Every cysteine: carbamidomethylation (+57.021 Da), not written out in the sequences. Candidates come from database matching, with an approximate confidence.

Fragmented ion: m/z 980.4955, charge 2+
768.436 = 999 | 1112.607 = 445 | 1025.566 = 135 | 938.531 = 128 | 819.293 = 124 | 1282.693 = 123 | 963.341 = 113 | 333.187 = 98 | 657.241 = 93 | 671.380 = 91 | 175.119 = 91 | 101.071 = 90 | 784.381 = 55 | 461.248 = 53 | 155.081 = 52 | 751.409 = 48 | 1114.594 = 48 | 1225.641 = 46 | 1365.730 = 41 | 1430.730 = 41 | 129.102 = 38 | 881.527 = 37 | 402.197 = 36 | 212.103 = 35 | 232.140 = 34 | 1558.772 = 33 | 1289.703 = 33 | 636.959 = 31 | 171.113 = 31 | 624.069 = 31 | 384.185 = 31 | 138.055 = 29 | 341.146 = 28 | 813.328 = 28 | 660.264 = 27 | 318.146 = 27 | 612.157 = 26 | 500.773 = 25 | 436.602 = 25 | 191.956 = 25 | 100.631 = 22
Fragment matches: 175.12: y1 +R | 232.14: y2 +G | 333.19: y3 +T | 461.25: y4 +Q | 671.38: y6 +PL | 768.44: y7 +P | 881.53: y8 +L | 938.53: y9 +G | 1025.57: y10 +S | 1112.61: y11 +S | 1282.69: y13 +GI | 1558.77: y15 +EM(+15.99) | 402.20: b4 | 751.41: y7-NH3 | 155.08: b2-H2O | 384.19: b4-H2O | 660.26: b6-H2O | 784.38: b8-CH4SO | 171.11: internal GI | 318.15: internal M(+15.99)GI | 101.07: Imm-Q
Putative IDs:
#1 ATQTEM(+15.99)GISSGLPPLQTGR, probability 0.99
Mods: oxidation on M6; Elemental formula: C81H138N24O30S; Theoretical neutral mass: 1958.9731 Da; Error: +1.7 ppm; Share of listed intensity explained: 75%; Bond coverage: 12 of 18; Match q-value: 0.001; Source protein: NADH dehydrogenase [ubiquinone] iron-sulfur protein 4, mitochondrial (D9Q98_002728, A0A9D4YZK4); Location: 18-36; Species: Chlorella vulgaris; Precursor neutral mass: 1958.976 Da; Peptide ends: one end was not made by the enzyme

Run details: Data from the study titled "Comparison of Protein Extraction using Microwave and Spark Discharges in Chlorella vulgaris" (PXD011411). Material from Chlorella vulgaris was analysed. The sample: material: whole cells; treatment: spark discharge; extract: pellet; time: directly processed. Digestion of the proteins employed trypsin. The mass spectrometer used was Q Exactive, with HCD as the fragmentation method.